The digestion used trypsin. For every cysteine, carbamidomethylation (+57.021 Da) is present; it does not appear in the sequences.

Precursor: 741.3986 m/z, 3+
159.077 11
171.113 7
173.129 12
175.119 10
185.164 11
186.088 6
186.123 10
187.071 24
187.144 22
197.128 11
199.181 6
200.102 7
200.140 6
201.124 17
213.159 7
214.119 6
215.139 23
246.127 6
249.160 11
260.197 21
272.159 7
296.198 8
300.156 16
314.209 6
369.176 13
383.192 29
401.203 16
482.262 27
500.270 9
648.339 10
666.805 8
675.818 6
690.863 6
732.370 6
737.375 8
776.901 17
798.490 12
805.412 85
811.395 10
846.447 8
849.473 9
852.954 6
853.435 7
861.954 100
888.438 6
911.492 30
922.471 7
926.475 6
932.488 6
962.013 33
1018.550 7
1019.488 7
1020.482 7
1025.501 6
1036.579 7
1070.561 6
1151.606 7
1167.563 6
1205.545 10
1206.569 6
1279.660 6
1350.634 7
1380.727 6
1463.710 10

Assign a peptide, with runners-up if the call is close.
1. GEITVIGATTQDEYRNTILK (90%)

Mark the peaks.
  861.95 y15++
  805.41 y14++
  962.01 y17++
  911.49 y16++
  383.19 b4-H2O
  482.26 b5-H2O
  187.07 b2
  215.14 int. IT
  187.14 y3++
  260.20 y2
  776.90 y13++
  201.12 int. TV
  300.16 b3
  401.20 b4
  173.13 int. TV-CO
  159.08 a2
  197.13 int. IT-H2O
  185.16 int. VI-CO
  500.27 b5
  296.20 int. ITV-H2O
  1018.55 y18++
  272.16 a3
  213.16 int. VI
  1036.58 y8
  853.44 y15-NH3++
  171.11 int. IG
  1151.61 y9
  690.86 y11++
  314.21 int. ITV
  852.95 y15-H2O++
  1279.66 y10

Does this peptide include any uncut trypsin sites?
After R15; 1 in total.

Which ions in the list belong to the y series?
y2, y3, y8, y9, y10, y11, y13, y14, y15, y16, y17 and y18.

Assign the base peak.
Peak m/z 861.954 -> y15++: the last 15 residues (IGATTQDEYRNTILK), charge 2+.